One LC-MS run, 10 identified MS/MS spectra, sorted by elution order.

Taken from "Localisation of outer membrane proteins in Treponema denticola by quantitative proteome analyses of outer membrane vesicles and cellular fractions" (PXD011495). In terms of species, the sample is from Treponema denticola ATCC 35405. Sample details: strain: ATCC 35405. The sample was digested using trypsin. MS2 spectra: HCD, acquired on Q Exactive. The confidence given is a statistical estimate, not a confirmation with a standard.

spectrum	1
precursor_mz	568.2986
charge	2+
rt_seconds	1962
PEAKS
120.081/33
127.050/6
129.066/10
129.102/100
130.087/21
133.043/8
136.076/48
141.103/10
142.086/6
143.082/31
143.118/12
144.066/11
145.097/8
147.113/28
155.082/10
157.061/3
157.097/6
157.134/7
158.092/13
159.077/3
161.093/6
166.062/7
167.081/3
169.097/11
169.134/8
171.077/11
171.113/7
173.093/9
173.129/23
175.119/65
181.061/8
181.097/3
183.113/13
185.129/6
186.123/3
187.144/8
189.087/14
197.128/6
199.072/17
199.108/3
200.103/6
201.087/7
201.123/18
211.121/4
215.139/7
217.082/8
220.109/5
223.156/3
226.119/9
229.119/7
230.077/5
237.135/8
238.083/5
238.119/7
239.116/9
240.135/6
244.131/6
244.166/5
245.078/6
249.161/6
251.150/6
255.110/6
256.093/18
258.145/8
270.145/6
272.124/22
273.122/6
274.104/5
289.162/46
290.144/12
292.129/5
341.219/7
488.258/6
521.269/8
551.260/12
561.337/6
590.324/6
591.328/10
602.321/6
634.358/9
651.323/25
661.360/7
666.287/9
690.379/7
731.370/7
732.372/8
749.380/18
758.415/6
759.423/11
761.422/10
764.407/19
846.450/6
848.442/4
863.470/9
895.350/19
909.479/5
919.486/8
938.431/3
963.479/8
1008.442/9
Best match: AAEVIYQQGR with an M+1 precursor (99%)
PTMs: none; Elemental formula: C49H79N15O16; Calculated monoisotopic mass: 1133.5829 Da; Explained intensity: 22%; Cleavages seen: 6 of 9; Protein's organism: Treponema denticola; Measured neutral mass: 1134.583 Da (M+1 peak)
Matched peaks: {"Y immonium": 136.076, "b2": 143.082, "y1-NH3": 158.092, "y1": 175.119, "a3": 244.131, "b3": 272.124, "y4": 488.258, "y5": 651.323, "y6": 764.407, "y7-NH3": 846.450, "y7": 863.470}

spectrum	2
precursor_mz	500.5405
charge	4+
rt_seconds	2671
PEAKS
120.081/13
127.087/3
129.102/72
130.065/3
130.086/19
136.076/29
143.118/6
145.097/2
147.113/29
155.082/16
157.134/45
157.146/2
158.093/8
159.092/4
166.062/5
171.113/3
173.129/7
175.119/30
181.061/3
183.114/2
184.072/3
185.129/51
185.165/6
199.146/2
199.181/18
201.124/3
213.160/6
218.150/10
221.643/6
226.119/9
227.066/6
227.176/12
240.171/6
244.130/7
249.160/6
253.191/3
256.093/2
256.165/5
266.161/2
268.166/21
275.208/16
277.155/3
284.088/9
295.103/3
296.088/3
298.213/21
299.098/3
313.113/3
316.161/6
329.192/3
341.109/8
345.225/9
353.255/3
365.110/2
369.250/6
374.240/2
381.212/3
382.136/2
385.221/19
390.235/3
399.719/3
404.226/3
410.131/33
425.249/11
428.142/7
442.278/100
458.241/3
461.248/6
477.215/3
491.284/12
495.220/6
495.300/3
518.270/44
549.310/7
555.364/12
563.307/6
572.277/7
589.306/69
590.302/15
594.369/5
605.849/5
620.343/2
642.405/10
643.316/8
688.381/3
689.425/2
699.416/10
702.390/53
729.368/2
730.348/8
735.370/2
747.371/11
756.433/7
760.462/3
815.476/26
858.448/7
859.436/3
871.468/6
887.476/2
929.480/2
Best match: RTAENASKPGLLAVVTDKK with an M+1 precursor (90%)
PTMs: none; Elemental formula: C86H152N26O28; Calculated monoisotopic mass: 1997.1269 Da; Explained intensity: 17%; Cleavages seen: 13 of 18; Protein's organism: Treponema denticola; Measured neutral mass: 1998.133 Da (M+1 peak)
Matched peaks: {"y1-H2O": 129.102, "y1-NH3": 130.086, "y1": 147.113, "y2": 275.208, "b3": 329.192, "y3": 390.235, "b4": 458.241, "y4": 491.284, "b11^2+": 563.307, "b5": 572.277, "b6": 643.316, "y6": 689.425, "b7": 730.348, "y7": 760.462, "b8": 858.448}

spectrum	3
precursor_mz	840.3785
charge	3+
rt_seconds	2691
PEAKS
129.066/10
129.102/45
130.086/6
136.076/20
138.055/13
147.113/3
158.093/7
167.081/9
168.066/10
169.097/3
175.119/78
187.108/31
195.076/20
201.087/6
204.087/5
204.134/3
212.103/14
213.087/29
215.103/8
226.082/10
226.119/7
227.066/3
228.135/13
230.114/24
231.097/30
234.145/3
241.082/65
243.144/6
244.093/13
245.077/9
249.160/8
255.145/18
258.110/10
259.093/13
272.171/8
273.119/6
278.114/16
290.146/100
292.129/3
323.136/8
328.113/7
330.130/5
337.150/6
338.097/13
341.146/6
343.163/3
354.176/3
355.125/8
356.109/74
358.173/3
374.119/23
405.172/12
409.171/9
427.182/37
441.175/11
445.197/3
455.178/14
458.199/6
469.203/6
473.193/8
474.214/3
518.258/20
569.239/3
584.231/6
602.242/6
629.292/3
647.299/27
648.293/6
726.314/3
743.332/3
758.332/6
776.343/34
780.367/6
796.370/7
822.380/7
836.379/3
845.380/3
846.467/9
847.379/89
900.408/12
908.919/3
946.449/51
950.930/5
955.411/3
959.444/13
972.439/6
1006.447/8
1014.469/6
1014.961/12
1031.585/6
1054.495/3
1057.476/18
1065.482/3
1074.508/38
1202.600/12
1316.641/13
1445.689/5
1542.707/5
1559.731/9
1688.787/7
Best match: EEDVQTQENENKQVAEELDDR with an M+1 precursor (95%)
PTMs: none; Elemental formula: C100H160N30O46; Calculated monoisotopic mass: 2517.1103 Da; Explained intensity: 69%; Cleavages seen: 19 of 20; Protein's organism: Treponema denticola; Measured neutral mass: 2518.114 Da (M+1 peak)
Matched peaks: {"y1-NH3": 158.093, "y1": 175.119, "int(DV-CO)": 187.108, "int(AE)": 201.087, "int(QT-H2O)": 212.103, "int(DV)": 215.103, "int(EN-H2O)": 226.082, "int(ED-H2O)": 227.066, "int(VQ)": 228.135, "int(QT)": 230.114, "a2": 231.097, "b2-H2O": 241.082, "int(NK)": 243.144, "int(EN)": 244.093, "int(ED)": 245.077, "int(QE)": 258.110, "b2": 259.093, "y2-NH3": 273.119, "y2": 290.146, "int(AEE)": 330.130, "int(DVQ)": 343.163, "b3-H2O": 356.109, "int(QTQ)": 358.173, "b3": 374.119, "y3": 405.172, "b4-H2O": 455.178, "b4": 473.193, "y4": 518.258, "y5-H2O": 629.292, "y5": 647.299, "y6-H2O": 758.332, "y6": 776.343, "y13^2+": 780.367, "b14^2+": 836.379, "y7": 847.379, "y15-NH3^2+": 900.408, "y15^2+": 908.919, "y8": 946.449, "y16-NH3^2+": 950.930, "y16^2+": 959.444, "y17-H2O^2+": 1014.469, "y17-NH3^2+": 1014.961, "b18^2+": 1057.476, "y9": 1074.508, "y10": 1202.600, "y11": 1316.641, "y12": 1445.689, "y13-NH3": 1542.707, "y13": 1559.731, "y14": 1688.787}

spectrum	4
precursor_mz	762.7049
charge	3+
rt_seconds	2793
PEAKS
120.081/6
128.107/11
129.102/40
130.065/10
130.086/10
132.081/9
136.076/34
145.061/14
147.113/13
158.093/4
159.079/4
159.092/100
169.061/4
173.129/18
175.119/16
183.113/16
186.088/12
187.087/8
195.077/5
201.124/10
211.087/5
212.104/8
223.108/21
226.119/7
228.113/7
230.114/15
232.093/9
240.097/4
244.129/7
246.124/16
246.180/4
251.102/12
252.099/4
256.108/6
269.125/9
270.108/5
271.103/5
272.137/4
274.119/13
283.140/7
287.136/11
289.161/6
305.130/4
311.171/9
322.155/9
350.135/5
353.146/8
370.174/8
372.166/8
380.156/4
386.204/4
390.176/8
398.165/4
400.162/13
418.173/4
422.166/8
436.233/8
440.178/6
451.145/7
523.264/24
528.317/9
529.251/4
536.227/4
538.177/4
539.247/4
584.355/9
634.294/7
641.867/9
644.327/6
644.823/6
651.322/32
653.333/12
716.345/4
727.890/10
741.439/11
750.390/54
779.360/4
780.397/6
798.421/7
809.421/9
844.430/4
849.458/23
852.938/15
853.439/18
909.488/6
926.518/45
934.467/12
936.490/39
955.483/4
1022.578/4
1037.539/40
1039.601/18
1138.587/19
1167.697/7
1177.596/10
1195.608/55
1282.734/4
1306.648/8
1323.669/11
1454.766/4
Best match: SGSWYSYGDDKIGQGRPNAVK with an M+1 precursor (99%)
PTMs: none; Elemental formula: C100H149N29O33; Calculated monoisotopic mass: 2284.0873 Da; Explained intensity: 37%; Cleavages seen: 14 of 20; Protein's organism: Treponema denticola; Measured neutral mass: 2285.093 Da (M+1 peak)
Matched peaks: {"y1-H2O": 129.102, "y1-NH3": 130.086, "Y immonium": 136.076, "b2": 145.061, "y1": 147.113, "W immonium": 159.092, "b3": 232.093, "y2": 246.180, "int(PNA)": 283.140, "a4": 390.176, "b4-H2O": 400.162, "b4": 418.173, "int(YGDD)": 451.145, "y5": 528.317, "y11^2+": 584.355, "y12^2+": 641.867, "y14^2+": 727.890, "y7": 741.439, "y15^2+": 809.421, "y16-NH3^2+": 844.430, "y16^2+": 852.938, "y16^2+ iso1": 853.439, "y9-NH3": 909.488, "y9": 926.518, "y17^2+": 934.467, "y10-NH3": 1022.578, "y10": 1039.601, "y11": 1167.697, "y12": 1282.734, "y14": 1454.766}

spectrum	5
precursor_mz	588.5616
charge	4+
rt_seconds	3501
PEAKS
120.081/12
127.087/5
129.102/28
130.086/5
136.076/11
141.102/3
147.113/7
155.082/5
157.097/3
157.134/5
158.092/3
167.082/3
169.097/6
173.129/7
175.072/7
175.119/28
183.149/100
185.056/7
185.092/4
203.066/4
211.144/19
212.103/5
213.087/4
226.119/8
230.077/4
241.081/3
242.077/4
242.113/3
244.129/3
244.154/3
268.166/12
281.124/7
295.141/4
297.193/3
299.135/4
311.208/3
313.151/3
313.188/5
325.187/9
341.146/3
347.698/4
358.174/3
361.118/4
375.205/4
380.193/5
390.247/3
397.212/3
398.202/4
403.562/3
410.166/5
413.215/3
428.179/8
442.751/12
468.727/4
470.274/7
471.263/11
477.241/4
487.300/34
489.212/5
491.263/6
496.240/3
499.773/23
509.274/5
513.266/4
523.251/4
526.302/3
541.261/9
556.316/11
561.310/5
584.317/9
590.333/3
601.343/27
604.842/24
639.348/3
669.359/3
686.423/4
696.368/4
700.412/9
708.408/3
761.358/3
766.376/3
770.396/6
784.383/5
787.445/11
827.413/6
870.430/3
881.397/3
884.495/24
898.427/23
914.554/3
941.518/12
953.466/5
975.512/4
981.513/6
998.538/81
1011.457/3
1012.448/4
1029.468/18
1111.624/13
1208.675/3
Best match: DSGPALKDNMIPIGGPSVNPSKR with an M+1 precursor (99%)
PTMs: none; Elemental formula: C100H168N30O33S; Calculated monoisotopic mass: 2349.2111 Da; Explained intensity: 81%; Cleavages seen: 18 of 22; Protein's organism: Treponema denticola; Measured neutral mass: 2350.217 Da (M+1 peak)
Matched peaks: {"int(GP-CO)": 127.087, "int(PA-CO)": 141.102, "int(GP)": 155.082, "int(PS-CO)": 157.097, "y1-NH3": 158.092, "int(PS-H2O)": 167.082, "int(PA)": 169.097, "a2": 175.072, "y1": 175.119, "int(IP-CO)": 183.149, "b2-H2O": 185.056, "int(PS)": 185.092, "b2": 203.066, "int(IP)": 211.144, "int(NP)": 212.103, "int(GPA)": 226.119, "int(DN)": 230.077, "b3-H2O": 242.077, "int(SGP)": 242.113, "int(KD)": 244.129, "y4^2+": 244.154, "int(PIG)": 268.166, "int(NPS-H2O)": 281.124, "int(NPS)": 299.135, "int(SGPA)": 313.151, "int(PSK)": 313.188, "int(PIGG)": 325.187, "int(KDN)": 358.174, "int(DNM)": 361.118, "y3": 390.247, "int(PSVN)": 398.202, "y12^3+": 403.562, "b5-H2O": 410.166, "b5": 428.179, "y8^2+": 442.751, "y4-NH3": 470.274, "y9^2+": 471.263, "y4": 487.300, "int(KDNM)": 489.212, "y10-NH3^2+": 491.263, "y10^2+": 499.773, "int(PIGGPS)": 509.274, "a6": 513.266, "b6-H2O": 523.251, "b6": 541.261, "y11^2+": 556.316, "y5-NH3": 584.317, "y5": 601.343, "y12^2+": 604.842, "int(PALKDN)": 639.348, "b7": 669.359, "y6": 700.412, "b8-H2O": 766.376, "b8": 784.383, "y7": 787.445, "a9": 870.430, "b9-NH3": 881.397, "y8": 884.495, "b9": 898.427, "y9": 941.518, "y10-NH3": 981.513, "y10": 998.538, "b10-H2O": 1011.457, "b10-NH3": 1012.448, "b10": 1029.468, "y11": 1111.624, "y12": 1208.675}

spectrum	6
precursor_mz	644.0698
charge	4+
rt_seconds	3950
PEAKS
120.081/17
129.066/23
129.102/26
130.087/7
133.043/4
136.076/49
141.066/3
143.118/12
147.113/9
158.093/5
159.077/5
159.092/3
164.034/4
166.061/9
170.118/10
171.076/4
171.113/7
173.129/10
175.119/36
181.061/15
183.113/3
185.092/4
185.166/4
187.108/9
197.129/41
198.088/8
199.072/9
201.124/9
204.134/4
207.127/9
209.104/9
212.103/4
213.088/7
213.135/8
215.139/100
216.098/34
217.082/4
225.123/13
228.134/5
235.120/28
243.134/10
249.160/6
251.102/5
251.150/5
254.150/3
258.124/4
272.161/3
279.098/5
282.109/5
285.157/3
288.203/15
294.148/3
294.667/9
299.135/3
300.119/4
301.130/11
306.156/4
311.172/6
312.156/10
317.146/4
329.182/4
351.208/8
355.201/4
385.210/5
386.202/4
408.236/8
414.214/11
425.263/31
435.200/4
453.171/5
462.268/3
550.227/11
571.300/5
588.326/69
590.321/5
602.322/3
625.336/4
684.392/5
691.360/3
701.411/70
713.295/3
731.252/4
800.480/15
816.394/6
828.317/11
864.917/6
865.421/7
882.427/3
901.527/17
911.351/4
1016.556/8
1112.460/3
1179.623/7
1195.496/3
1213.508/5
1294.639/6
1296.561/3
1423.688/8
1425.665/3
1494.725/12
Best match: EISQTGLNPHAEDYDTVIYHLR with an M+2 precursor (98%)
PTMs: none; Elemental formula: C113H171N31O38; Calculated monoisotopic mass: 2570.2401 Da; Explained intensity: 73%; Cleavages seen: 15 of 21; Protein's organism: Treponema denticola; Measured neutral mass: 2572.250 Da (M+2 peak)
Matched peaks: {"Y immonium": 136.076, "int(TG-H2O)": 141.066, "int(GL-CO)": 143.118, "y1-NH3": 158.093, "int(TG)": 159.077, "int(GL)": 171.113, "int(IS-CO)": 173.129, "y1": 175.119, "int(IS-H2O)": 183.113, "int(SQ-H2O)": 198.088, "int(DT-H2O)": 199.072, "int(IS)": 201.124, "int(PH-CO)": 207.127, "int(HA)": 209.104, "int(NP)": 212.103, "y3^2+": 213.135, "a2": 215.139, "int(SQ)": 216.098, "int(DT)": 217.082, "b2-H2O": 225.123, "int(LN)": 228.134, "int(PH)": 235.120, "b2": 243.134, "int(DY-CO)": 251.102, "int(HL)": 251.150, "int(TGL-H2O)": 254.150, "int(TGL)": 272.161, "int(DY)": 279.098, "int(GLN)": 285.157, "y2": 288.203, "y4^2+": 294.667, "int(SQT-H2O)": 299.135, "int(YH)": 301.130, "int(PHA)": 306.156, "int(ISQ-H2O)": 311.172, "b3-H2O": 312.156, "int(SQT)": 317.146, "int(ISQ)": 329.182, "y5^2+": 351.208, "int(TGLN)": 386.202, "y3-NH3": 408.236, "int(IYH)": 414.214, "y3": 425.263, "int(PHAE)": 435.200, "int(HAED)": 453.171, "int(PHAED)": 550.227, "y4-NH3": 571.300, "y4": 588.326, "y5": 701.411, "int(PHAEDY)": 713.295, "y6": 800.480, "y13^2+": 816.394, "y14^2+": 864.917, "y14^2+ iso1": 865.421, "y7": 901.527, "y8": 1016.556, "y9": 1179.623, "y10": 1294.639, "y11": 1423.688, "y12": 1494.725}

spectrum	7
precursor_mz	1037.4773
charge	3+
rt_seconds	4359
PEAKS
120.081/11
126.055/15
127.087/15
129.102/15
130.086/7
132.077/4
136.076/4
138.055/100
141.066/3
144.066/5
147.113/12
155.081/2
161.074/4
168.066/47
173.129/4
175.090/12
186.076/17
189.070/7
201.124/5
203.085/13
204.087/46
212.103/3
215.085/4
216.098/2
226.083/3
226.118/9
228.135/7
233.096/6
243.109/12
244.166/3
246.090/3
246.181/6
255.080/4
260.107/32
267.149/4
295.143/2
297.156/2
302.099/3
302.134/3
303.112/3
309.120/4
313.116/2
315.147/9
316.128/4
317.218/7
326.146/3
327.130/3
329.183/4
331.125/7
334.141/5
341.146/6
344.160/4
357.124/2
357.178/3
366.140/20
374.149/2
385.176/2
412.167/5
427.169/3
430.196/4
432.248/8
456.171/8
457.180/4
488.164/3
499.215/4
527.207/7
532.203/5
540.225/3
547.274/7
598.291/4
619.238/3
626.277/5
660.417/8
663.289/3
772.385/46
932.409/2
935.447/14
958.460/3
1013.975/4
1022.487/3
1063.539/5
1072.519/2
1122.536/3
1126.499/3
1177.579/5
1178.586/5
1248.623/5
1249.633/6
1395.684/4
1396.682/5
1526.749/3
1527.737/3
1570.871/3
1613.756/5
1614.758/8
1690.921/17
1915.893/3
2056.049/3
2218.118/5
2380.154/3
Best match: AMGMNQTMTVQSDVSMFANKYPQDDAVK with an M+3 precursor (90%)
PTMs: none; Elemental formula: C130H207N35O45S4; Calculated monoisotopic mass: 3106.3868 Da; Explained intensity: 39%; Cleavages seen: 14 of 27; Protein's organism: Treponema denticola; Measured neutral mass: 3109.410 Da (M+3 peak)
Matched peaks: {"F immonium": 120.081, "y1-H2O": 129.102, "y1-NH3": 130.086, "Y immonium": 136.076, "y1": 147.113, "a2": 175.090, "b2": 203.085, "y2": 246.181, "b3": 260.107, "int(DDA)": 302.099, "int(SDV)": 302.134, "int(GMN)": 303.112, "int(QSD-H2O)": 313.116, "y3": 317.218, "int(NQT-H2O)": 326.146, "int(TVQ)": 329.183, "int(QSD)": 331.125, "int(TMT)": 334.141, "int(PQD)": 341.146, "int(NQT)": 344.160, "int(MNQ)": 374.149, "int(VQSD)": 430.196, "y4": 432.248, "int(PQDD)": 456.171, "b5-NH3": 488.164, "int(PQDDA)": 527.207, "y5": 547.274, "int(PQDDAV)": 626.277, "y7": 772.385, "y8": 935.447, "y9": 1063.539, "y10": 1177.579, "y10 iso1": 1178.586, "y11": 1248.623, "y11 iso1": 1249.633, "y12": 1395.684, "y12 iso1": 1396.682, "y14": 1613.756, "y14 iso1": 1614.758}

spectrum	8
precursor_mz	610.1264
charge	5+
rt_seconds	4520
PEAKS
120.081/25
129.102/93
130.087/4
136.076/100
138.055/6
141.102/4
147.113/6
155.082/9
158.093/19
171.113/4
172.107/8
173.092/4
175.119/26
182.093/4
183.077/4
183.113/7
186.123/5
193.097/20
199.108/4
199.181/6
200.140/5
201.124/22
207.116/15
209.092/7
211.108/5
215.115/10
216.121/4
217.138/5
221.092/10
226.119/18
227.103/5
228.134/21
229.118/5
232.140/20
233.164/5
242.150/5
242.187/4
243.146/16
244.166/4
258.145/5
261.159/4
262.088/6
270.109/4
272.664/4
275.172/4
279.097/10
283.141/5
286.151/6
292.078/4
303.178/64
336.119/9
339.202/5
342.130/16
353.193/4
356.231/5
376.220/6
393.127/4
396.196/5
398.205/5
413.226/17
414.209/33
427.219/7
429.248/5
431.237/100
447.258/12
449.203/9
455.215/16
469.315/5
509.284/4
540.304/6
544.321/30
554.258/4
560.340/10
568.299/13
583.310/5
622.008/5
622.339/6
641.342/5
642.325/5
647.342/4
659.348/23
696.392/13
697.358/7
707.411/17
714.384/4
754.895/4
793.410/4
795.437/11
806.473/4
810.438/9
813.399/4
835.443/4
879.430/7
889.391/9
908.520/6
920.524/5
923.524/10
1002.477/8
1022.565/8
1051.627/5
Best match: INKPEDILKPGDKVTC(cam)MILGYDIQAGR with an M+2 precursor (99%)
PTMs: carbamidomethylation on C16; Elemental formula: C133H222N36O41S2; Calculated monoisotopic mass: 3043.5835 Da; Explained intensity: 67%; Cleavages seen: 14 of 26; Protein's organism: Treponema denticola; Measured neutral mass: 3045.596 Da (M+2 peak)
Matched peaks: {"Y immonium": 136.076, "int(PG)": 155.082, "y1-NH3": 158.093, "int(LG)": 171.113, "y1": 175.119, "int(VT-H2O)": 183.113, "int(GY-CO)": 193.097, "int(PE-CO)": 199.108, "a2": 200.140, "int(VT)": 201.124, "int(PE-H2O)": 209.092, "b2-NH3": 211.108, "y2-NH3": 215.115, "y4^2+": 216.121, "int(GY)": 221.092, "int(PE)": 227.103, "b2": 228.134, "int(DI)": 229.118, "y2": 232.140, "int(IQ)": 242.150, "int(LK)": 242.187, "int(NK)": 243.146, "int(TC(cam))": 262.088, "int(PGD)": 270.109, "y5^2+": 272.664, "int(YD)": 279.097, "y3-NH3": 286.151, "int(C(cam)M)": 292.078, "y3": 303.178, "int(GYD)": 336.119, "b3-NH3": 339.202, "int(PED)": 342.130, "b3": 356.231, "int(TC(cam)M)": 393.127, "int(KPGD)": 398.205, "y4-H2O": 413.226, "y4-NH3": 414.209, "y4": 431.237, "int(ILGY)": 447.258, "int(LGYD)": 449.203, "int(PEDI)": 455.215, "y5": 544.321, "int(PEDIL)": 568.299, "y6-H2O": 641.342, "y6-NH3": 642.325, "b17^3+": 647.342, "y6": 659.348, "int(PEDILK)": 696.392, "b6": 697.358, "b7-NH3": 793.410, "b7": 810.438, "y8": 879.430, "b8": 923.524, "b9": 1051.627}

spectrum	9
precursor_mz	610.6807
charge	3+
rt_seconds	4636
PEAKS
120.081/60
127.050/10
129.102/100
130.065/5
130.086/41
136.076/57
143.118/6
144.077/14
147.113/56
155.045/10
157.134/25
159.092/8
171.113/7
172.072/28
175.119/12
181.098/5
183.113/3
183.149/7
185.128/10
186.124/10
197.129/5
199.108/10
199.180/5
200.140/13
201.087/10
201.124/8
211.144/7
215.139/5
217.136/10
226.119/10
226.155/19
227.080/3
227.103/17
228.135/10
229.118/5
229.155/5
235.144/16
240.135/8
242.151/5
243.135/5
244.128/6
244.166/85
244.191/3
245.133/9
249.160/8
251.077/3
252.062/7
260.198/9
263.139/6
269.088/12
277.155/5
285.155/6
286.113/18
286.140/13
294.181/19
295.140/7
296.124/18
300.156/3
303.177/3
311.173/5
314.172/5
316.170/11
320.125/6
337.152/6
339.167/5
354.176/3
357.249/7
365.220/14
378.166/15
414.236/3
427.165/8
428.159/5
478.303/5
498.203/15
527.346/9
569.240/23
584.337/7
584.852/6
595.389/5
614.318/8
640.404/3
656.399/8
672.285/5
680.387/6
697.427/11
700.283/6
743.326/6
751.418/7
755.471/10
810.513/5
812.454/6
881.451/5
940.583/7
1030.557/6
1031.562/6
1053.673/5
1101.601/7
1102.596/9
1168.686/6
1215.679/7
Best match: NGNIYVDLGKVEGLLPK with an M+1 precursor (99%)
PTMs: none; Elemental formula: C83H137N21O25; Calculated monoisotopic mass: 1828.0094 Da; Explained intensity: 44%; Cleavages seen: 10 of 16; Protein's organism: Treponema denticola; Measured neutral mass: 1829.020 Da (M+1 peak)
Matched peaks: {"y1-H2O": 129.102, "y1-NH3": 130.086, "Y immonium": 136.076, "a2": 144.077, "y1": 147.113, "b2-NH3": 155.045, "b2": 172.072, "y2-H2O": 226.155, "y2": 244.166, "b3-NH3": 269.088, "int(GNI)": 285.155, "b3": 286.113, "int(DLG)": 286.140, "int(EGL)": 300.156, "y3": 357.249, "int(YVD)": 378.166, "int(DLGK)": 414.236, "y11^2+": 584.852, "y6": 656.399, "y7": 755.471, "y9": 940.583, "y10": 1053.673, "y11": 1168.686}

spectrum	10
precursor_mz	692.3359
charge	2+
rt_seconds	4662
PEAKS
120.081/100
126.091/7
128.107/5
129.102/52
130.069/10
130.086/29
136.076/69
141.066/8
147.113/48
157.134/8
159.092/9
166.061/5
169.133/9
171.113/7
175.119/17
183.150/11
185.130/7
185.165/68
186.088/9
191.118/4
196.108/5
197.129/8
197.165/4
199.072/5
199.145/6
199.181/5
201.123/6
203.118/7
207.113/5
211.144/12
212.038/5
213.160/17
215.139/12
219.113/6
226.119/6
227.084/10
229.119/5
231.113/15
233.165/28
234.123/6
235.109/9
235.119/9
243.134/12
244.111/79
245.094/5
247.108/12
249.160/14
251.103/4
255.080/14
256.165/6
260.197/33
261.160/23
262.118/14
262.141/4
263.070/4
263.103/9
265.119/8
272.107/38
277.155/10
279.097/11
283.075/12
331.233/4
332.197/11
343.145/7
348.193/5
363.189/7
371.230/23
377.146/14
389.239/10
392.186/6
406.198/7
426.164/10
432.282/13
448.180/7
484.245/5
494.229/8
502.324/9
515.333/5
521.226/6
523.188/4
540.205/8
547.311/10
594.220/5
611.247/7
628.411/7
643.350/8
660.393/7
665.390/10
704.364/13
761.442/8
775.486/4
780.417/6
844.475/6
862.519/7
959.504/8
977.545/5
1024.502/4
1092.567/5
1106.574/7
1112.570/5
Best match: (+26)-NMANFDYIEIK (85%) / anything else (15%)
PTMs: an acetaldehyde adduct on the N-terminus; Calculated monoisotopic mass: 1382.6540 Da; Explained intensity: 46%; Cleavages seen: 9 of 10; Protein's organism: Treponema denticola; Measured neutral mass: 1382.657 Da
Matched peaks: {"F immonium": 120.081, "y1-H2O": 129.102, "y1-NH3": 130.086, "Y immonium": 136.076, "b1": 141.066, "y1": 147.113, "a2": 244.111, "b2-NH3": 255.080, "y2": 260.197, "b2": 272.107, "b3": 343.145, "y3-H2O": 371.230, "int(NFD)": 377.146, "y3": 389.239, "int(YIE)": 406.198, "int(FDY)": 426.164, "int(ANFD)": 448.180, "y4": 502.324, "int(DYIE)": 521.226, "y5": 665.390, "y6": 780.417, "y8-NH3": 1024.502, "y9": 1112.570}